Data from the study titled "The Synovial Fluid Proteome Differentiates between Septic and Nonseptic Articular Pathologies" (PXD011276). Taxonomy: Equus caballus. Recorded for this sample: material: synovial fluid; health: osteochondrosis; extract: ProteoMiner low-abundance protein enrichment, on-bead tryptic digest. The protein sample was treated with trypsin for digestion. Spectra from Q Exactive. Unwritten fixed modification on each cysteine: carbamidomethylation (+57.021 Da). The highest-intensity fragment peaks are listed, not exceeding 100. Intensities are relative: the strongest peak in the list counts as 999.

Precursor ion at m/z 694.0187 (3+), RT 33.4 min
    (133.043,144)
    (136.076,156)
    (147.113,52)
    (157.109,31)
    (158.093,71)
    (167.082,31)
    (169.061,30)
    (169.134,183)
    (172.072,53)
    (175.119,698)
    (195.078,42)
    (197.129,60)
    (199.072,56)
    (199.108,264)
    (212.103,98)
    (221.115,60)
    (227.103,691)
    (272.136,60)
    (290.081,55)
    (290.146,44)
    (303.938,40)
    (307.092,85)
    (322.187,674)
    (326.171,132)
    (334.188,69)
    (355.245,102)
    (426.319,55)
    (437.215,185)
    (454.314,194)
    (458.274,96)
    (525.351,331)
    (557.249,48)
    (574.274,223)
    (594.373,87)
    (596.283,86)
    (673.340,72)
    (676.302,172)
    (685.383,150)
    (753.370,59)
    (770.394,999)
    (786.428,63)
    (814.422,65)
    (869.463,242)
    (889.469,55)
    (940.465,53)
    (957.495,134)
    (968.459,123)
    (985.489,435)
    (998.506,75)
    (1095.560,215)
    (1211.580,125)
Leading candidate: RVVVACEGNPEVPVHFDR (very strong)
Calculated monoisotopic mass: 2079.0320 Da | Intensity explained: 80% | Bond coverage: 14 of 17 | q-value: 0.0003 | Taxon: Equus caballus | Neutral mass: 2079.034 Da | Order taken from the database: R1-V3, G8-N9
Fragment assignments: {"175.119": "y_1+", "290.146": "y_2+", "437.215": "y_3+", "574.274": "y_4+", "673.340": "y_5+", "770.394": "y_6+", "869.463": "y_7+", "998.506": "y_8+", "1095.560": "y_9+", "355.245": "b_3+", "454.314": "b_4+", "525.351": "b_5+", "685.383": "b_6+", "814.422": "b_7+", "985.489": "b_9+", "1211.580": "b_11+", "157.109": "y_1-H2O+", "158.093": "y_1-NH3+", "272.136": "y_2-H2O+", "557.249": "y_4-NH3+", "753.370": "y_6-NH3+", "334.188": "b_6-H2O++", "968.459": "b_9-NH3+", "426.319": "a_4+", "786.428": "a_7+", "957.495": "a_9+", "169.134": "int(VP-CO)", "172.072": "int(GN)", "197.129": "int(VP)", "199.108": "int(PE-CO)", "212.103": "int(NP)", "227.103": "int(PE)", "290.081": "int(CE)", "326.171": "int(PEV)", "596.283": "int(PVHFD)", "133.043": "C(cam) immonium"}